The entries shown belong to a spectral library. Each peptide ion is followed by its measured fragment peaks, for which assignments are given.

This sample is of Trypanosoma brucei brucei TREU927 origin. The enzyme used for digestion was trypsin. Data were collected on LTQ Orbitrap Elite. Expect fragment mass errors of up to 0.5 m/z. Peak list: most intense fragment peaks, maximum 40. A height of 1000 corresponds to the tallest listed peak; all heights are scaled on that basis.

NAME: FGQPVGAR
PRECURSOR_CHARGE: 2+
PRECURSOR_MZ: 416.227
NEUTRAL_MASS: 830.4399
|| m/e || intensity || assignment ||
|| 120.02 || 28 ||  ||
|| 129.10 || 14 ||  ||
|| 175.20 || 27 || y(1) ||
|| 205.12 || 90 || b(2) ||
|| 233.10 || 246 ||  ||
|| 234.26 || 22 ||  ||
|| 261.19 || 109 ||  ||
|| 287.22 || 26 ||  ||
|| 303.16 || 102 || y(3) ||
|| 305.26 || 209 || a(3) ||
|| 306.22 || 15 ||  ||
|| 314.25 || 88 || y(6)++ ||
|| 315.23 || 54 ||  ||
|| 333.12 || 414 || b(3) ||
|| 334.12 || 24 ||  ||
|| 337.77 || 19 ||  ||
|| 342.88 || 14 ||  ||
|| 365.19 || 14 ||  ||
|| 371.65 || 16 ||  ||
|| 373.30 || 27 ||  ||
|| 386.26 || 16 ||  ||
|| 390.36 || 17 ||  ||
|| 398.91 || 45 ||  ||
|| 401.03 || 19 ||  ||
|| 402.16 || 21 ||  ||
|| 407.63 || 339 || prec-H2O++ ||
|| 408.24 || 68 ||  ||
|| 447.35 || 20 ||  ||
|| 459.20 || 19 ||  ||
|| 484.25 || 38 ||  ||
|| 499.31 || 1000 || y(5) ||
|| 500.28 || 163 || y(5) isotope ||
|| 518.28 || 103 ||  ||
|| 529.38 || 24 || b(5) ||
|| 553.43 || 13 ||  ||
|| 571.34 || 316 ||  ||
|| 572.45 || 108 ||  ||
|| 627.45 || 16 ||  ||
|| 674.45 || 89 ||  ||
|| 684.41 || 33 || y(7) ||
END
ID confidence: high, 99%